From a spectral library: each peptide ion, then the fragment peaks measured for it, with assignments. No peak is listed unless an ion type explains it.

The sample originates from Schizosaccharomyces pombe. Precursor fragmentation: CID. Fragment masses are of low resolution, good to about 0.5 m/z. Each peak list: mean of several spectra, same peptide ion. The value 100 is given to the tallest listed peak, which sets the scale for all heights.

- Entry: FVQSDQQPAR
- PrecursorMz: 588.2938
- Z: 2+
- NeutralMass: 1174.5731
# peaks
1001.50  5 b9
929.50  37 y8
911.50  5 y8-18
834.40  9 b7+i
833.40  31 b7
816.40  8 b7-17
815.40  7 b7-18
802.40  20 y7+i
801.30  58 y7
714.50  16 y6
705.40  20 b6
599.30  14 y5
579.50  100 parent-18^2
577.30  16 b5
559.20  10 b5-18
471.20  30 y4
465.00  52 y8^2
456.40  52 y8-18^2
444.20  4 b4-18
375.40  14 b3
343.20  69 y3
247.00  13 b2
219.10  12 a2
175.20  9 y1
Match confidence: 0.99

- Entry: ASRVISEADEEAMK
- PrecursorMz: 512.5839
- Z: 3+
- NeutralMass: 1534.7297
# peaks
1010.60  4 y9+i
1009.50  10 y9
923.60  4 y8+i
922.50  9 y8
814.50  9 b8
794.40  15 y7+i
793.40  54 y7
744.50  11 b7+i
743.50  38 b7
723.40  36 y6+i
722.40  100 y6
695.60  8 b13^2
689.50  7 y12^2
630.10  26 b12^2
615.50  9 b6+i
614.50  19 b6
608.40  9 y5+i
607.30  35 y5
596.40  6 b6-18
594.40  8 b11^2
528.40  15 b5+i
527.30  49 b5
479.40  5 y4+i
478.30  21 y4
465.20  14 b9^2
414.30  8 b4
407.90  18 b8^2
398.90  18 b8-18^2
397.30  26 y7^2 or b4-17
372.40  16 b7^2
363.50  9 b7-18^2
349.40  11 y3
278.30  6 y2
Match confidence: 0.99

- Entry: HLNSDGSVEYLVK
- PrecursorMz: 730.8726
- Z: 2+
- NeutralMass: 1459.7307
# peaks
1324.60  5 y12+i
1323.60  16 y12
1296.70  5 b12-18
1216.50  10 b11+i
1215.50  16 b11
1211.70  39 y11+i
1210.60  100 y11
1194.50  6 y11-17+i
1193.50  7 y11-17
1103.50  5 b10+i
1102.50  12 b10
1097.50  14 y10+i
1096.50  24 y10
1010.40  6 y9+i
1009.50  9 y9
940.60  6 b9+i
939.40  18 b9
921.30  7 b9-18
895.50  12 y8+i
894.50  44 y8
837.50  3 y7
810.30  6 b8
722.10  93 parent-18^2
624.30  3 b6
567.40  21 b5
551.90  9 b10^2
550.30  5 b5-17
522.40  15 y4
365.30  5 b3
347.30  15 b3-18 or b7-18^2
251.10  21 b2
Match confidence: 0.99

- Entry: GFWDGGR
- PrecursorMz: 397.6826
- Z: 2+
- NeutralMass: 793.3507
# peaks
591.30  18 y5+i
590.30  100 y5
507.20  2 b4+i
506.20  9 b4
405.30  2 y4+i
404.30  24 y4
374.30  1 b3-18+i
373.30  4 b3-18
295.80  35 y5^2
289.30  14 y3
205.10  22 b2
187.10  3 b2-18
177.10  32 a2
159.10  7 W immonium
120.20  8 F immonium
Match confidence: 0.98

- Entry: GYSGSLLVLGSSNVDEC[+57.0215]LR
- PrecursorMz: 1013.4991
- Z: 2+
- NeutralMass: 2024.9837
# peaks
1852.90  9 b18+i
1851.90  11 b18
1738.80  5 b17
1579.60  9 b16+i
1578.60  12 b16
1462.50  4 y13+i
1461.70  11 y13
1449.80  11 b15
1349.70  8 y12+i
1348.60  24 y12
1335.60  10 b14+i
1334.70  17 b14
1316.70  6 b14-18
1250.60  18 y11+i
1249.60  54 y11
1218.60  5 b13-17
1137.50  26 y10+i
1136.50  100 y10
1121.70  4 b12
1118.50  12 y10-18
1104.50  5 b12-18+i
1103.60  7 b12-18
1080.60  13 y9+i
1079.50  41 y9
993.50  7 y8+i
992.50  37 y8
948.60  6 b10+i
947.60  11 b10
930.50  6 b10-18+i
929.50  14 b10-18
906.50  6 y7+i
905.40  28 y7
891.50  8 b9+i
890.40  29 b9
873.60  9 b9-18+i
872.50  21 b9-18
791.50  10 y6
778.40  4 b8+i
777.50  12 b8
760.50  5 b8-18+i
759.50  16 b8-18
693.40  7 y5+i
692.40  32 y5
678.40  6 b7
660.40  8 b7-18
577.30  13 y4
559.30  4 y4-18
548.20  2 b6-17
448.30  12 y3
Match confidence: 0.99